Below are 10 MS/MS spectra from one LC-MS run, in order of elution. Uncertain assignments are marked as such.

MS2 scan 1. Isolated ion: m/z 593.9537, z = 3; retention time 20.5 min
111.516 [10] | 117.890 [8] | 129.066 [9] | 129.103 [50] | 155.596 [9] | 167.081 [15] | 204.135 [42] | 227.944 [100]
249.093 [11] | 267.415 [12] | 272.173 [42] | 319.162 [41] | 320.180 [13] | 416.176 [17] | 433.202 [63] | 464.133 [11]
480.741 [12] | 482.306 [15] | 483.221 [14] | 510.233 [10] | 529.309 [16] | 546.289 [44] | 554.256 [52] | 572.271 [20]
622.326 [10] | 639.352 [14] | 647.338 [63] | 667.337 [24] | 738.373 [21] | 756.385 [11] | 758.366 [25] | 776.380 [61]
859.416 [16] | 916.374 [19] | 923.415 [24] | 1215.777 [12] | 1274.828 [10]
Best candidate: EQKDAIATM(ox)ETINN(deam)GK (prob. 0.99)
Formula: C72H122N20O30S | Precursor error: +2.0 ppm | Bonds covered: 9 of 15 | From protein: 4-trimethylaminobutyraldehyde dehydrogenase (ALDH9A1, G5AQ32) | Measured neutral mass: 1778.839 Da
Peak identities:
204.135: y2 +GK
319.162: y3 +N(deam)
433.202: y4 +N
546.289: y5 +I
647.338: y6 +T
776.380: y7 +E
923.415: y8 +M(ox)
572.271: b5
756.385: b7 +IA
129.103: y1-H2O
416.176: y4-NH3
758.366: y7-H2O
859.416: y8-CH4SO
483.221: b4-H2O
554.256: b5-H2O
667.337: b6-H2O
738.373: b7-H2O
249.093: int(TM(ox))

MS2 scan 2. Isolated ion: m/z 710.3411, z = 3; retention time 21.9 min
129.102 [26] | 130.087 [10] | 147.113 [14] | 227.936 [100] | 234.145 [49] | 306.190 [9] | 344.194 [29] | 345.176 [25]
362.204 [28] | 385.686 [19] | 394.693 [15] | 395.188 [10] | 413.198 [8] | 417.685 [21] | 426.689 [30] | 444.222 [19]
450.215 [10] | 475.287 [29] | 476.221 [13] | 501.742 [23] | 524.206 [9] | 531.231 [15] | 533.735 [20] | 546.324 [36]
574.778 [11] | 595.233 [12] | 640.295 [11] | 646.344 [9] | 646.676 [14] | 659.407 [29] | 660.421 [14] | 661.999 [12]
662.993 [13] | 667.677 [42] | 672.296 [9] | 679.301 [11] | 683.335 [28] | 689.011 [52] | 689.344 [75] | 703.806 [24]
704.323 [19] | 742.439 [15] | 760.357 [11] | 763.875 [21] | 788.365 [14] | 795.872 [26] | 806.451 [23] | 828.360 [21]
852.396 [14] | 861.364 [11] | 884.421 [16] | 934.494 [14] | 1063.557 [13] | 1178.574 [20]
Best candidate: GRM(diox)SMKEVDEQM(ox)LAIQSK (prob. 0.80); else GRMSM(diox)KEVDEQM(ox)LAIQSK (prob. 0.10)
The site of the modification is ambiguous.
From protein: Tubulin beta-3 chain (Tubb3, Q9ERD7) | Measured neutral mass: 2128.001 Da
Peak identities for the leading candidate:
147.113: y1 +K
234.145: y2 +S
362.204: y3 +Q
475.287: y4 +I
546.324: y5 +A
659.407: y6 +L
806.451: y7 +M(ox)
934.494: y8 +Q
1063.557: y9 +E
1178.574: y10 +D
595.233: b5
426.689: b7++ +KE
476.221: b8++ +V
533.735: b9++ +D
129.102: y1-H2O
130.087: y1-NH3
344.194: y3-H2O
345.176: y3-NH3
417.685: b7-H2O++
689.011: precursor-CH4SO+++
689.344: precursor-CH4SO+++ isotope

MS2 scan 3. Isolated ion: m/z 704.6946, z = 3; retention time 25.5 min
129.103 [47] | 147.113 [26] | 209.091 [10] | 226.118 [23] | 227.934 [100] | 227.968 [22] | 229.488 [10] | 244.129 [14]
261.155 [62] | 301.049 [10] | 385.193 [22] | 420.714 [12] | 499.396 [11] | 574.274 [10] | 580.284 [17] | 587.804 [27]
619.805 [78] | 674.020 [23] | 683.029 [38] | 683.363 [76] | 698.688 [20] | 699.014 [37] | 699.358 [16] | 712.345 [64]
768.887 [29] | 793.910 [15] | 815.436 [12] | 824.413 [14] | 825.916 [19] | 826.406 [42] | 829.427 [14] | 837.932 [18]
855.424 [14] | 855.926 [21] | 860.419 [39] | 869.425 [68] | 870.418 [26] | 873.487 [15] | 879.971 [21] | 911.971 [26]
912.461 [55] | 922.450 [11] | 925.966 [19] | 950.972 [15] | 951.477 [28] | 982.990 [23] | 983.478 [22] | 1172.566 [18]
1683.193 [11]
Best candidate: M(ox)PPRRDAVPSDANLNSINK via the M+1 peak (prob. 0.95)
Formula: C87H147N29O30S | Bonds covered: 9 of 18 | Measured neutral mass: 2111.062 Da (M+1 peak)
Peak identities:
147.113: y1 +K
261.155: y2 +N
873.487: y8
385.193: b6++
420.714: b7++ +A
619.805: b11++
712.345: b13++ +AN
768.887: b14++ +L
825.916: b15++ +N
869.425: b16++ +S
925.966: b17++ +I
982.990: b18++ +N
129.103: y1-H2O
244.129: y2-NH3
860.419: b16-H2O++
683.029: precursor-CH4SO+++
698.688: precursor-NH3+++
683.363: precursor-CH4SO+++ isotope

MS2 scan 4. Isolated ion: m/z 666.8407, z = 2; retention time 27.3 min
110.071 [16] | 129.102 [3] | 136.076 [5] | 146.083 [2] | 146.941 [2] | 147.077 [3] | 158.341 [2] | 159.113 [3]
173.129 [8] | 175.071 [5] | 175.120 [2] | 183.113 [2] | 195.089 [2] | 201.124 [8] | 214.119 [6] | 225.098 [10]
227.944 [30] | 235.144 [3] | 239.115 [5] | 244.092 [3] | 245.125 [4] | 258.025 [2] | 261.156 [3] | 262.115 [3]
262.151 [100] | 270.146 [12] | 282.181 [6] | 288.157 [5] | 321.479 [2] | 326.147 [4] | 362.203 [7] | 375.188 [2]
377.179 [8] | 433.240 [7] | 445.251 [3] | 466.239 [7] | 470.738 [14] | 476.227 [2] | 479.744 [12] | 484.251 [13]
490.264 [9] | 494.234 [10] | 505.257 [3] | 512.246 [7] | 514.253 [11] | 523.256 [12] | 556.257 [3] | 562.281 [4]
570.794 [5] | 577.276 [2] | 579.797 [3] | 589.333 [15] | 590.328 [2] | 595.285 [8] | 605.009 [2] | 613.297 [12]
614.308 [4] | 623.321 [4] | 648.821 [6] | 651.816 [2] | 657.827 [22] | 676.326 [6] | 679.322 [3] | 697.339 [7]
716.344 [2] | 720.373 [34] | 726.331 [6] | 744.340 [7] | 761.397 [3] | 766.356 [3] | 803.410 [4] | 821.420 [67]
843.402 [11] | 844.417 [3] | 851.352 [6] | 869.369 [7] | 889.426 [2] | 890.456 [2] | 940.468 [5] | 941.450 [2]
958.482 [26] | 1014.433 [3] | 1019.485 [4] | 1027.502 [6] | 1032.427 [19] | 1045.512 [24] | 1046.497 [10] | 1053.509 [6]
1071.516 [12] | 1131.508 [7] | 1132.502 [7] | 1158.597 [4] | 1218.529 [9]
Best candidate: SSLSHTMVIDSR (prob. 0.90)
Formula: C54H93N17O20S | Precursor error: +12.4 ppm | Bonds covered: 11 of 11 | Measured neutral mass: 1331.667 Da
Peak identities:
175.120: y1 +R
262.151: y2 +S
377.179: y3 +D
490.264: y4 +I
589.333: y5 +V
720.373: y6 +M
821.420: y7 +T
958.482: y8 +H
479.744: y8++
1045.512: y9 +S
523.256: y9++
1158.597: y10 +L
579.797: y10++
623.321: y11++ +S
175.071: b2 +SS
288.157: b3 +L
375.188: b4 +S
512.246: b5 +H
613.297: b6 +T
744.340: b7 +M
843.402: b8 +V
1071.516: b10 +ID
245.125: y2-NH3
803.410: y7-H2O
940.468: y8-H2O
941.450: y8-NH3
470.738: y8-H2O++
1027.502: y9-H2O
514.253: y9-H2O++
570.794: y10-H2O++
614.308: y11-H2O++
270.146: b3-H2O
494.234: b5-H2O
595.285: b6-H2O
726.331: b7-H2O
1053.509: b10-H2O
147.077: a2
484.251: a5
716.344: a7
657.827: precursor-H2O++
173.129: int(SL-CO)
183.113: int(SL-H2O)
201.124: int(SL)
225.098: int(SH)
239.115: int(HT)
326.147: int(SHT)
445.251: int(TMVI)
110.071: immonium H

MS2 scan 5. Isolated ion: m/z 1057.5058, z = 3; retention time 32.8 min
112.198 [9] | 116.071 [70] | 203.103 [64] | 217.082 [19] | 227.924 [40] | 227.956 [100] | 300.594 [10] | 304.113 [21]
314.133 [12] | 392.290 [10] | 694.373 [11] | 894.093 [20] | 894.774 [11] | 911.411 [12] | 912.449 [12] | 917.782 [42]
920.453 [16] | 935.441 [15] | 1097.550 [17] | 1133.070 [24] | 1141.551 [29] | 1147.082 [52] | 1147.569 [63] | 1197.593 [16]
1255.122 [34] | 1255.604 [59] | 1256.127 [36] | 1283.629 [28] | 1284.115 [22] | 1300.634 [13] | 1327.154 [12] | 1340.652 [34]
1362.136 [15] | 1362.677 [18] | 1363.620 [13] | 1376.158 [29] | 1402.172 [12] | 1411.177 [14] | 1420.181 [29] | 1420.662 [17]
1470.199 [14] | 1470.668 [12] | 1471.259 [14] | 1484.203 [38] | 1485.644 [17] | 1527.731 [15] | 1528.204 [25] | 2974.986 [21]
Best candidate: APTTVEDRVGDSAPASERPVSAVTDGNASESP via the M+1 peak (prob. 0.90)
Formula: C129H209N39O54 | Bonds covered: 11 of 31 | From protein: Golgi reassembly-stacking protein 2 (GORASP2, G5BLX1) | Measured neutral mass: 3169.496 Da (M+1 peak)
Peak identities:
116.071: y1 +P
203.103: y2 +S
1141.551: b11
920.453: b18++
1097.550: b22++
1147.082: b23++ +V
1197.593: b24++ +T
1255.122: b25++ +D
1283.629: b26++ +G
1340.652: b27++ +N
1376.158: b28++ +A
1484.203: b30++ +SE
1527.731: b31++ +S
314.133: y3-H2O
1411.177: b29-NH3++
304.113: int(SES)

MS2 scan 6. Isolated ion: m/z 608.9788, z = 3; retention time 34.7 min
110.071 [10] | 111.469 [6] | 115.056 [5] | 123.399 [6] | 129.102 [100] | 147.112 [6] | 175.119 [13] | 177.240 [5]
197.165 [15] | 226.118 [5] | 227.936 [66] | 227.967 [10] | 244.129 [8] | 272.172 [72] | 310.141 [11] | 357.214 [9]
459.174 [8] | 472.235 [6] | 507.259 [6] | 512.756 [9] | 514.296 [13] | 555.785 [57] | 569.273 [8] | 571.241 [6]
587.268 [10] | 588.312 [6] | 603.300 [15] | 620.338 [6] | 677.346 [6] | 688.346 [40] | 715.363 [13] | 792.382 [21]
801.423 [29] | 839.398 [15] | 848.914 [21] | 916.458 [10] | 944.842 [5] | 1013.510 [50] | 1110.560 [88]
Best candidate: KLDDDKPPDIC(pam)LEPR (prob. 0.90)
Formula: C78H129N21O27S | Precursor error: +3.2 ppm | Bonds covered: 12 of 14 | Measured neutral mass: 1823.915 Da
Peak identities:
175.119: y1 +R
272.172: y2 +P
514.296: y4 +LE
688.346: y5 +C(pam)
801.423: y6 +I
916.458: y7 +D
1013.510: y8 +P
507.259: y8++
1110.560: y9 +P
555.785: y9++
677.346: y11++ +DK
848.914: y14++ +LDD
357.214: b3 +KLD
587.268: b5 +DD
715.363: b6 +K
512.756: b9++ +PPD
603.300: precursor-NH3+++
244.129: int(DK)
310.141: int(PPD)
459.174: int(LDDD)

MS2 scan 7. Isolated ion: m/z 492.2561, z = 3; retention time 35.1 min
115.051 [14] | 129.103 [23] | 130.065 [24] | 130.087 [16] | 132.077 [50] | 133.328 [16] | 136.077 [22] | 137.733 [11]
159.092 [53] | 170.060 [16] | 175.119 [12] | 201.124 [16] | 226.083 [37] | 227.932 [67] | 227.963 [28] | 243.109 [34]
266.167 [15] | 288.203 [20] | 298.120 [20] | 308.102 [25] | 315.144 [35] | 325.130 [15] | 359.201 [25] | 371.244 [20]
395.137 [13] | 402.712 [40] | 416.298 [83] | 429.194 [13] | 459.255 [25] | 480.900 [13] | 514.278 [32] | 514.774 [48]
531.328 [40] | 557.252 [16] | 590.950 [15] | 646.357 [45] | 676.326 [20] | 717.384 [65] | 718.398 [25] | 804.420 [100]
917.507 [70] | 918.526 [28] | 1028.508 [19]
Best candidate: NQWQLSADDLRK via the M+1 peak (prob. 0.99)
Formula: C63H100N20O21 | Bonds covered: 8 of 11 | Measured neutral mass: 1473.746 Da (M+1 peak)
Peak identities:
416.298: y3 +LRK
531.328: y4 +D
266.167: y4++
646.357: y5 +D
717.384: y6 +A
359.201: y6++
804.420: y7 +S
402.712: y7++
917.507: y8 +L
459.255: y8++
243.109: b2 +NQ
429.194: b3 +W
557.252: b4 +Q
129.103: y1-H2O
130.087: y1-NH3
514.278: y9-H2O++
514.774: y9-NH3++
226.083: b2-NH3
201.124: int(LS)
315.144: int(QW)
159.092: immonium W

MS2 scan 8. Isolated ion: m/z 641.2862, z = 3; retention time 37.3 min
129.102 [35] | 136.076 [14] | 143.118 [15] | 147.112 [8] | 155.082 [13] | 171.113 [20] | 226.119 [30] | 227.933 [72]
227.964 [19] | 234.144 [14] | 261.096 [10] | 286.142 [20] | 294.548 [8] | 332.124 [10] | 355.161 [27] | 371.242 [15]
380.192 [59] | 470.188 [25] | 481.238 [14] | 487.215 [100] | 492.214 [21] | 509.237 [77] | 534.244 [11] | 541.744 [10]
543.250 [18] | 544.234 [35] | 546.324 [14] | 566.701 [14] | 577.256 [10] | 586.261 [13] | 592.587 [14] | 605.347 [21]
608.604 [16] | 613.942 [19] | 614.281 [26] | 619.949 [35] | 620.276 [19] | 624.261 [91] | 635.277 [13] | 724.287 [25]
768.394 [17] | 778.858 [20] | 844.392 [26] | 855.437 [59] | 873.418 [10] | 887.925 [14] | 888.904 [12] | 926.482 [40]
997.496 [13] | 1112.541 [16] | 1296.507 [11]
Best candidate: M(ox)SMKEVDEQMLAIQSK and a calcium ion in place of two protons (+37.947 Da), position not fixed by the fragments (prob. 0.20); else MSM(ox)KEVDEQMLAIQSK with a calcium ion in place of two protons (+37.947 Da) (unlocalised) (prob. 0.15)
The site of the modification is ambiguous.
Measured neutral mass: 1920.837 Da
Peak identities for the leading candidate:
147.112: y1 +K
234.144: y2 +S
546.324: y5 +AIQ
543.250: y9++
778.858: y13++
844.392: y14++ +M
566.701: b9++
724.287: b12++ +MLA
129.102: y1-H2O
534.244: y9-H2O++
619.949: precursor-CH4SO+++
635.277: precursor-H2O+++

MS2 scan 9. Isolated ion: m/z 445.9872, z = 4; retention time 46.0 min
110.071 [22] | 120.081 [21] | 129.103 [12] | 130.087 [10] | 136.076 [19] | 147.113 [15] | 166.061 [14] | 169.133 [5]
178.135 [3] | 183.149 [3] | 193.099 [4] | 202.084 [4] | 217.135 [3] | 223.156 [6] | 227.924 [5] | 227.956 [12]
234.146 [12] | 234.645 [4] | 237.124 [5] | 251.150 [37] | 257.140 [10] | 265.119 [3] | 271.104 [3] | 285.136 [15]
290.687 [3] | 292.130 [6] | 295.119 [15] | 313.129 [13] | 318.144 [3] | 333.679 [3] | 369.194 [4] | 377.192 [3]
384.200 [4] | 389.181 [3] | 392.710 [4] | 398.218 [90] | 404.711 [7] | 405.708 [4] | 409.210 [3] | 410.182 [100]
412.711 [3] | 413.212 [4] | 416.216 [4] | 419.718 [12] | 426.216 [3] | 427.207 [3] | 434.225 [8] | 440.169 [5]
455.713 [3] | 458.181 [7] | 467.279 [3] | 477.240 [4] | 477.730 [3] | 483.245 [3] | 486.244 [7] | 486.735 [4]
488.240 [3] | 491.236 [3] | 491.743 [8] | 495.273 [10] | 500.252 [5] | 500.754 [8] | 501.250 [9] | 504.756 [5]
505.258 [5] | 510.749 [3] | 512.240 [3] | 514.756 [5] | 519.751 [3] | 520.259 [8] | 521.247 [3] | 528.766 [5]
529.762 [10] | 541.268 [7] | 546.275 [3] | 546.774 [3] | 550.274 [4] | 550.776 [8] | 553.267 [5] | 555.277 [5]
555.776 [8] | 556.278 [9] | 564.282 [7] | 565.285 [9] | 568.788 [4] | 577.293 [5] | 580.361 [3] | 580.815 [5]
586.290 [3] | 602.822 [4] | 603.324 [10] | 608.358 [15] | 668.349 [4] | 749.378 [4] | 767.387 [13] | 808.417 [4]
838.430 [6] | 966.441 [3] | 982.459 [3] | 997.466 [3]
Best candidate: IHFPLATYAPVISAEK plus an aluminium ion in place of three protons (+23.958 Da), site not determined (prob. 0.90)
Measured neutral mass: 1779.920 Da
Peak identities:
147.113: y1 +K
458.181: y4 +SAE(al)
767.387: y7 +PVI
384.200: y7++
838.430: y8 +A
419.718: y8++
501.250: y9++ +Y
251.150: b2 +IH
398.218: b3 +F
495.273: b4 +P
608.358: b5 +L
129.103: y1-H2O
130.087: y1-NH3
440.169: y4-H2O
553.267: y5-H2O
749.378: y7-H2O
223.156: a2
467.279: a4
580.361: a5
110.071: immonium H
120.081: immonium F
136.076: immonium Y

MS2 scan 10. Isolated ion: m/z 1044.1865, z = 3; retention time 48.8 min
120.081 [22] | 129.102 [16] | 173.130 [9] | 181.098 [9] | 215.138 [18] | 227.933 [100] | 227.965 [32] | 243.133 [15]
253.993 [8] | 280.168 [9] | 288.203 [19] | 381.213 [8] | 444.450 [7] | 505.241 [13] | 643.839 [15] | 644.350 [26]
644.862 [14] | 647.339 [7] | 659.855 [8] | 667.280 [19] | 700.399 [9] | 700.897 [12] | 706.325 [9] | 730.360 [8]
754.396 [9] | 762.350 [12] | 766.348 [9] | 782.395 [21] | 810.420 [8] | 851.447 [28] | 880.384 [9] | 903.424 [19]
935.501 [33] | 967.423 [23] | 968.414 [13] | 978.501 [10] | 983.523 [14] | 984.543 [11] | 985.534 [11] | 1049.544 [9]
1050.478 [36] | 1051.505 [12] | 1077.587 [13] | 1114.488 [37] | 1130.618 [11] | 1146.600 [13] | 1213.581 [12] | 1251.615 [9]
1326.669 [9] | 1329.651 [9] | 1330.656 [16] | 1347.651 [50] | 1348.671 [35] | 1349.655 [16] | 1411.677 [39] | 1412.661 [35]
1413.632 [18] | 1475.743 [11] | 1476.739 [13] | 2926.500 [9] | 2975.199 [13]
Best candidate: LELGGGPWGNKGYFIQPTVFSNVTDEM(ox)R via the M+2 peak (prob. 0.90)
Formula: C141H210N36O43S | Bonds covered: 11 of 27 | Measured neutral mass: 3129.538 Da (M+2 peak)
Peak identities:
667.280: y5
766.348: y6 +V
880.384: y7 +N
967.423: y8 +S
1114.488: y9 +F
1213.581: y10 +V
1411.677: y12 +PT
706.325: y12++
243.133: b2 +LE
810.420: b8
1329.651: b13
1476.739: b14 +F
903.424: y8-CH4SO
1349.655: y24-H2O++
730.360: b14-NH3++
1330.656: b25-H2O++
215.138: a2
120.081: immonium F

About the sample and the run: The study covers Mus musculus and Heterocephalus glaber. Sample details: extract: in-gel tryptic digest. Proteins were cut into peptides with trypsin. The fragmentation method was HCD, and the measurements were made on Orbitrap Exploris 480.